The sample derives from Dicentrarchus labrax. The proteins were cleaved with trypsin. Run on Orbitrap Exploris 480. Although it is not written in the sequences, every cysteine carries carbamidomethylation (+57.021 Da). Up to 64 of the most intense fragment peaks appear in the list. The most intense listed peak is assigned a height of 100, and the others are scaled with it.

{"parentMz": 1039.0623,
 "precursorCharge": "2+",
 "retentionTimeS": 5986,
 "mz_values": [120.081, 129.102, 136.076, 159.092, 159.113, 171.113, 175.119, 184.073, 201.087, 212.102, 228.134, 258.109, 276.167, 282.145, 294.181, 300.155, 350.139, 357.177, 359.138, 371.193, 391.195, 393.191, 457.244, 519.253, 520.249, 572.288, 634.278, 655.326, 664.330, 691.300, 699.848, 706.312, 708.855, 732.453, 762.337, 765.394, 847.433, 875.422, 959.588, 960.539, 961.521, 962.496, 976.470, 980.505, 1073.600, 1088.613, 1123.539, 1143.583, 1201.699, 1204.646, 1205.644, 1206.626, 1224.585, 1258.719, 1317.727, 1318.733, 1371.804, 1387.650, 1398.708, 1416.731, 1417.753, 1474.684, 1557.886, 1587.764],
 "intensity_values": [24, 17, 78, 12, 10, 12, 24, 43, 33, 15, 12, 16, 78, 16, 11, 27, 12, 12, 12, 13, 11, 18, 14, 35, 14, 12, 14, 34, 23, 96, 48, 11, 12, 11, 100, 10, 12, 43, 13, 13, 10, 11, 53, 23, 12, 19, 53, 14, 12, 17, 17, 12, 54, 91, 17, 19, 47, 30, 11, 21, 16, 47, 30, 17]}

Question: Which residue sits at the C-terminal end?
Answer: Arginine, R.

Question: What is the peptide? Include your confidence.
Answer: VAGEYWLGLENILLLSMR (confidence 0.99)

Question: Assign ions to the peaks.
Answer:
136.08	imm. Y
159.09	imm. W
171.11	b2
175.12	y1
228.13	b3
258.11	int. AGE
357.18	b4
393.19	y3
1088.61	y9
1201.70	y10
1258.72	y11
1371.80	y12
1557.89	y13
Likely interfering peptide: EAVAGPLDNLYTTALLSYTFTLAGDQDTR, charge 3, m/z 1039.52; its peaks: b2 201.09, y2 276.17, b3 300.16, b4 371.19, y3 391.20, y4 519.25, y5 634.28, y6 691.30, y7 762.34, y8 875.42, y9 976.47, b10 980.51, y10 1123.54, y11 1224.59, y12 1387.65, y13 1474.68, y14 1587.76